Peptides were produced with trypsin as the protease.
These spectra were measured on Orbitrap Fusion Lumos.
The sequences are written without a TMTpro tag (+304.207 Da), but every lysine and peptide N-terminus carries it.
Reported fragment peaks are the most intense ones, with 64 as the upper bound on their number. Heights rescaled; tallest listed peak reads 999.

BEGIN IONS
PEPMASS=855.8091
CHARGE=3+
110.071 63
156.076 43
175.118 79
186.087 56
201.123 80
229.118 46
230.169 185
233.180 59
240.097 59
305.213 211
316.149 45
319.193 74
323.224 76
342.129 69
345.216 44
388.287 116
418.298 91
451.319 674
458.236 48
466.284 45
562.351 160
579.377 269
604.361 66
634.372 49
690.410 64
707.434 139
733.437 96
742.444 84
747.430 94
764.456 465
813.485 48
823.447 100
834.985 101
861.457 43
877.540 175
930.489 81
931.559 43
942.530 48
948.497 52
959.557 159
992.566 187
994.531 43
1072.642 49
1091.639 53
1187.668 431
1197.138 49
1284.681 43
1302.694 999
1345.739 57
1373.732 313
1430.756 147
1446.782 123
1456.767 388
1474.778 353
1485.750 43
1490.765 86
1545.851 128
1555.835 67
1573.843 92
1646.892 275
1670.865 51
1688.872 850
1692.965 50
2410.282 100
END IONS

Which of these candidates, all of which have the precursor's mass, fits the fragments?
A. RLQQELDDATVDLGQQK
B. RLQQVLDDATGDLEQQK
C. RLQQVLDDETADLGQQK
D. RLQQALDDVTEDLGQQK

A, namely RLQQELDDATVDLGQQK. A count of matched b and y ions gives 15 for A, 3 for B, 8 for C and 8 for D.

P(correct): 99%
Interpreted peaks:
ion	m/z
y1 +K	451.32
y2 +Q	579.38
y3 +Q	707.43
y4 +G	764.46
y5 +L	877.54
y6 +D	992.57
y7 +V	1091.64
b5	959.56
b6 +L	1072.64
b7 +D	1187.67
b8 +D	1302.69
b9 +A	1373.73
b10 +T	1474.78
b11 +V	1573.84
b12 +D	1688.87
y2-NH3	562.35
y3-NH3	690.41
y4-NH3	747.43
b4-NH3	813.49
b5-NH3	942.53
b8-H2O	1284.68
b10-H2O	1456.77
b11-H2O	1555.84
b12-H2O	1670.87
a5	931.56
a9	1345.74
a10	1446.78
a11	1545.85
internal-GQ	186.09
internal-TV	201.12
internal-LD	229.12
internal-TVD	316.15
intact tag	305.21